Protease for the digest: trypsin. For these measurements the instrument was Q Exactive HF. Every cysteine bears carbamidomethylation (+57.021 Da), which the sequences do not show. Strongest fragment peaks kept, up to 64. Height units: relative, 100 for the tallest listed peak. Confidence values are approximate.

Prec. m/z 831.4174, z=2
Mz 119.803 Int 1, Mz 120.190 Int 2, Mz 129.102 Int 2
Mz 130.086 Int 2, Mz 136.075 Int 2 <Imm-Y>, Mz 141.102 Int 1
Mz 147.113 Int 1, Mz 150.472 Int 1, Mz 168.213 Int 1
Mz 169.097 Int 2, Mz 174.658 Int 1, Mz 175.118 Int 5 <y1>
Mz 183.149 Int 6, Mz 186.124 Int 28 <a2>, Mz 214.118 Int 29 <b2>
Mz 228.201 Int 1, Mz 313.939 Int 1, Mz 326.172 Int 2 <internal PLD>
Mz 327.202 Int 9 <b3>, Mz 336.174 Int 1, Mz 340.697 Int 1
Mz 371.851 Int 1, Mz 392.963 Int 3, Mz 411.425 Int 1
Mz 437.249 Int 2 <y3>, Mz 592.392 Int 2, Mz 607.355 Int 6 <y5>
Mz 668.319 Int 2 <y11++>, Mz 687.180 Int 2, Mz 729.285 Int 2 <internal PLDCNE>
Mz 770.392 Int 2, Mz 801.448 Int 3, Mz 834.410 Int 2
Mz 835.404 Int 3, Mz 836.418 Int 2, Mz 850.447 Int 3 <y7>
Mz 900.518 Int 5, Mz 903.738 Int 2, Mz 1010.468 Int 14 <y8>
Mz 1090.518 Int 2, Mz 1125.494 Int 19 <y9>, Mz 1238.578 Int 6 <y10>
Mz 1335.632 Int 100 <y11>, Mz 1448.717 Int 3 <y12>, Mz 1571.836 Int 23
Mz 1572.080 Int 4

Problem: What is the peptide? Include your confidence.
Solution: NVIPLDCNEGIYVR [0.99]

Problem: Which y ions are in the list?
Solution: y1, y3, y5, y7, y8, y9, y10, y11 and y12.